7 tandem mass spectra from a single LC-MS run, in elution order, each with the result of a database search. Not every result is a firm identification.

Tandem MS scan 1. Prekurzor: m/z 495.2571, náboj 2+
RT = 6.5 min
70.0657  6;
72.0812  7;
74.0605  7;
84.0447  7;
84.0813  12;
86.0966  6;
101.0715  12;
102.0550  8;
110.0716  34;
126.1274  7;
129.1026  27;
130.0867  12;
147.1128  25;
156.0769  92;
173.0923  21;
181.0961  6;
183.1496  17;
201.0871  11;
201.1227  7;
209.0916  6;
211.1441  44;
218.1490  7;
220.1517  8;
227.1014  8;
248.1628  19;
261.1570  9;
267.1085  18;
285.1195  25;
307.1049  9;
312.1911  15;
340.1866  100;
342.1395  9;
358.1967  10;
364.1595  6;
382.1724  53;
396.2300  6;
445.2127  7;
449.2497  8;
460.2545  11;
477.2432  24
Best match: AEQTVAQNK isolated at M+1
ID confidence: 0.60
Observed mass: 988.500 Da (M+1 peak)
Explained peaks:
y1+	147.1128
y2+	261.1570
y4+	460.2545
b2+	201.0871
y1-H2O+	129.1026
y1-NH3+	130.0867
a2+	173.0923
Imm-V	72.0812
Imm-T	74.0605
Imm-E-H2O	84.0447
Imm-K-NH3	84.0813
Imm-Q	101.0715
Imm-E	102.0550

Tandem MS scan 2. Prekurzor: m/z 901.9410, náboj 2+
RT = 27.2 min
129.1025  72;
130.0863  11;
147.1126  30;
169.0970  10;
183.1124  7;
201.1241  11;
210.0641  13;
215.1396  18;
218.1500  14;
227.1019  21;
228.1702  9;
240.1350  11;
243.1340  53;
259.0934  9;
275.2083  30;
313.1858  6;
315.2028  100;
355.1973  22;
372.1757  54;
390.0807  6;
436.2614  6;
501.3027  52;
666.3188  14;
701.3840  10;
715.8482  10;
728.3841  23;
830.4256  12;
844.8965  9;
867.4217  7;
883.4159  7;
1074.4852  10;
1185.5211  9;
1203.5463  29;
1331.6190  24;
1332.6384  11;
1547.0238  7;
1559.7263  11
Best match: IEEVKEEDEAEPEKK isolated at M+1
ID confidence: 0.99
Molecular formula: C76H124N18O32
Protein match: Nop domain-containing protein (nol-58, O45012)
Position in protein: 455-469
Observed mass: 1801.867 Da (M+1 peak)
Explained peaks:
y1+	147.1126
y2+	275.2083
y4+	501.3027
y6+	701.3840
y7+	830.4256
y9+	1074.4852
y10+	1203.5463
y11+	1331.6190
y11++	666.3188
y12++	715.8482
y13+	1559.7263
y14++	844.8965
b2+	243.1340
b3+	372.1757
b6+	728.3841
y1-H2O+	129.1025
y1-NH3+	130.0863
y10-H2O+	1185.5211
a2+	215.1396
int. EP	227.1019
int. VK	228.1702
int. EE	259.0934
int. PEK	355.1973

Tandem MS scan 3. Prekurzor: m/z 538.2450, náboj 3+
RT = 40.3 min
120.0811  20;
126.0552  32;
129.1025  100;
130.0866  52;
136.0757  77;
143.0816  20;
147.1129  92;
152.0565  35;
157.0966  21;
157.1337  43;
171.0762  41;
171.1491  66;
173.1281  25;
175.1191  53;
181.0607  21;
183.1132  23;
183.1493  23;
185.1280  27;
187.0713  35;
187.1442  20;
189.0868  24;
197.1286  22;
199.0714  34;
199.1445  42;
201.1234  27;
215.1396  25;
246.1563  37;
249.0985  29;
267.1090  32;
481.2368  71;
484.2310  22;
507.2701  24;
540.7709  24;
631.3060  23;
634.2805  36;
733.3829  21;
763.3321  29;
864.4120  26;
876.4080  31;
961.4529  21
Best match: ESEGELSM(ox)SDDRLK isolated at M+1
ID confidence: 0.85
Molecular formula: C63H106N18O29S
Protein match: Cysteine--tRNA ligase, cytoplasmic (cars-1, O76618)
Position in protein: 461-474
Observed mass: 1611.713 Da (M+1 peak)
Explained peaks:
y1+	147.1129
y6+	733.3829
y8++	484.2310
y9++	540.7709
y1-H2O+	129.1025
y1-NH3+	130.0866
b2-H2O+	199.0714
a2+	189.0868

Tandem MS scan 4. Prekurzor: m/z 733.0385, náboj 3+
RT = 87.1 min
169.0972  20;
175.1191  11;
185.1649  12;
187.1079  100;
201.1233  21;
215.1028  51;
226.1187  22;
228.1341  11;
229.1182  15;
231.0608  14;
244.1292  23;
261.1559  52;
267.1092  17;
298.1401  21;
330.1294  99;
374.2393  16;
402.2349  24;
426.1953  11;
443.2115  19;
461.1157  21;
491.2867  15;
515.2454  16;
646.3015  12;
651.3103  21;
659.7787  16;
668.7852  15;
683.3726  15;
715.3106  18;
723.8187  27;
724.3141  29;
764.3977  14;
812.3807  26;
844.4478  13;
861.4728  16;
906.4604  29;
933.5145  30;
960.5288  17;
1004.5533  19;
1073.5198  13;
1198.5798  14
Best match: TPTNTPAEPAEQVQEITGK(cm)K
ID confidence: 0.30
Competing matches: TPTNTPAEPAEQVQEITGKK(cm), 0.05
The peaks do not settle the modification site.
Observed mass: 2196.094 Da
Explained peaks (top candidate):
y4+	491.2867
y7+	861.4728
y8+	960.5288
b5+	515.2454
b8+	812.3807
y3-NH3++	187.1079
y7-NH3+	844.4478
int. PAE	298.1401

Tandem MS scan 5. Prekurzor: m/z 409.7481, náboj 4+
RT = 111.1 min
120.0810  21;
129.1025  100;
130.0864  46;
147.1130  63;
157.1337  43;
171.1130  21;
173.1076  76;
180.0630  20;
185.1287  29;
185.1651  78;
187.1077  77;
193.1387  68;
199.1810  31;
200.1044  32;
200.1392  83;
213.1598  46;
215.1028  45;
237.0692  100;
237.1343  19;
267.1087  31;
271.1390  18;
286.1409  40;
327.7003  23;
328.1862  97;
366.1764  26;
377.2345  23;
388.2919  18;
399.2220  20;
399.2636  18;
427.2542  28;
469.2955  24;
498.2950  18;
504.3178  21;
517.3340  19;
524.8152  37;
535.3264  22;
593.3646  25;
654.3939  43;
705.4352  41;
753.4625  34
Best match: LVDVAAQAIVHELKK isolated at M+2
ID confidence: 0.99
Molecular formula: C74H128N20O21
Protein match: Mitochondrial proton/calcium exchanger protein (letm-1, Q9XVM0)
Position in protein: 452-466
Observed mass: 1634.963 Da (M+2 peak)
Explained peaks:
y1+	147.1130
y3+	388.2919
y4+	517.3340
y5+	654.3939
y5++	327.7003
y6+	753.4625
y6++	377.2345
y8++	469.2955
b2+	213.1598
b3+	328.1862
b4+	427.2542
b5+	498.2950
y1-H2O+	129.1025
y1-NH3+	130.0864
y9-NH3++	524.8152
a2+	185.1651
a4+	399.2636
int. AAQ	271.1390
int. DVA	286.1409
int. VHE	366.1764

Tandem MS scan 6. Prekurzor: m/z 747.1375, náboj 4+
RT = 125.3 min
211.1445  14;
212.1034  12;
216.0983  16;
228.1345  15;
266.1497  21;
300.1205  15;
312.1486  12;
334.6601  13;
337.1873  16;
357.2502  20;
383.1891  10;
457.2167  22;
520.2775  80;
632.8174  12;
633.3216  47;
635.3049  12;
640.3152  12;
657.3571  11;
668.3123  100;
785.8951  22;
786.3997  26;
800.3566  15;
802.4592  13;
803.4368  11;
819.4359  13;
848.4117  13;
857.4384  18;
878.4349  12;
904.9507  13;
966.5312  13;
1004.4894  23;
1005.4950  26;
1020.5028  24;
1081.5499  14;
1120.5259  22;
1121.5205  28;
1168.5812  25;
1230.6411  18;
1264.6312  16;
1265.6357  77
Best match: NTTNN(deam)GDSKPIKIEQLPIYAEDNAPLK isolated at M+1
ID confidence: 0.65
Competing matches: NTTN(deam)NGDSKPIKIEQLPIYAEDNAPLK isolated at M+1, 0.10; N(deam)TTNNGDSKPIKIEQLPIYAEDNAPLK isolated at M+1, 0.10
Protein match: MICOS complex subunit MIC27 (moma-1, Q21154)
Position in protein: 33-59
Observed mass: 2984.521 Da (M+1 peak)
Explained peaks (top candidate):
y3+	357.2502
y6+	657.3571
y7+	786.3997
y8+	857.4384
y9+	1020.5028
y11+	1230.6411
b2+	216.0983
b3-NH3+	300.1205

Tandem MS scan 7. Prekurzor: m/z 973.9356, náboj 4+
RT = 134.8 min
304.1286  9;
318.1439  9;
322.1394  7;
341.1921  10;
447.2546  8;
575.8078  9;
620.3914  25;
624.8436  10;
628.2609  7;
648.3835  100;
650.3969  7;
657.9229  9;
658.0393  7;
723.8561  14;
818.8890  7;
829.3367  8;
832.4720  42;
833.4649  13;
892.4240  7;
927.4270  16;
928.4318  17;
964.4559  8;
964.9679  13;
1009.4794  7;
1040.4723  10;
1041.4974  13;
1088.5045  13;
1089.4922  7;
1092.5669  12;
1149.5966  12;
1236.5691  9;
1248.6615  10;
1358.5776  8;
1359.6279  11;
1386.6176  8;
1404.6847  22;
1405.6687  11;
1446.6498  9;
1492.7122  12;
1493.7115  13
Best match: RPSPPIPSPYGVEDSGFM(ox)SGTPSGPSSDSNQGQGYTFS isolated at M+2
ID confidence: 0.80
Observed mass: 3891.713 Da (M+2 peak)
Explained peaks:
b3+	341.1921
b6+	648.3835
b8+	832.4720
b10+	1092.5669
b11+	1149.5966
b12+	1248.6615
b12++	624.8436
b16++	818.8890
b17++	892.4240
b19++	1009.4794
b21++	1088.5045
int. GYT-H2O	304.1286
int. PYG	318.1439
int. GYT	322.1394

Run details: Species in the dataset: Caenorhabditis elegans and Homo sapiens. Peptides were generated by digestion with trypsin. Instrument = Q Exactive HF; fragmentation = HCD.